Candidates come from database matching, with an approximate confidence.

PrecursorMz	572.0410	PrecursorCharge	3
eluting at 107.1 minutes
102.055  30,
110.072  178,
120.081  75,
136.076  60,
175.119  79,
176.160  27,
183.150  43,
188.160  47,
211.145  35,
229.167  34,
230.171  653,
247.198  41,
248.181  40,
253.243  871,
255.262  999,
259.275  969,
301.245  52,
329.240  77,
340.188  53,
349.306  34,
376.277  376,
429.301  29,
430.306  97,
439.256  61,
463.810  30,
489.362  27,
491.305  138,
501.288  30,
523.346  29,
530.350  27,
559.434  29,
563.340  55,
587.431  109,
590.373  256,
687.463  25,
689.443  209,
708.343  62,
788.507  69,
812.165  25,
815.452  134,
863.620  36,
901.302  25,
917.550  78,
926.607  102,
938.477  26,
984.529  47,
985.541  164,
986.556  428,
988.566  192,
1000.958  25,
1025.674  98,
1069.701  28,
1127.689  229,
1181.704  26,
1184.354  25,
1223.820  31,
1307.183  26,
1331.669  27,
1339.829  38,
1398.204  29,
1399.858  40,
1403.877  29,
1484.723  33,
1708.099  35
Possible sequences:
#1 [TMT6plex]-K[TMT6plex]PIEVVVDK[TMT6plex] (99%)
Molecular formula: C71[13C]12H143N14[15N]3O20; Calculated monoisotopic mass: 1713.1009 Da; Error: +0.2 ppm; Protein's organism: Mytilus galloprovincialis; Residues the ladder does not order: P2-I3
Fragment matches:
230.171,whole tag
376.277,y1
590.373,y3
1127.689,y8
689.443,y4
491.305,y2
587.431,b1
926.607,b4
1025.674,b5
917.550,y6
788.507,y5
439.256,int(PIEV)
340.188,int(PIE)
1223.820,b7
463.810,b4(2+)
102.055,imm(E)
559.434,a1

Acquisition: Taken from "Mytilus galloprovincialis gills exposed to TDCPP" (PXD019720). Taxon: Mytilus galloprovincialis. Sample details: run type: fraction series; material: gills; mixed conditions: control, solvent control (acetone) and TDCPP 10 µg/L at 7 and 28 days; extract: high pH reversed-phase peptide fraction; fraction: fraction 6. Proteolytic enzyme: trypsin. The experiment used LTQ Orbitrap Elite as its mass spectrometer.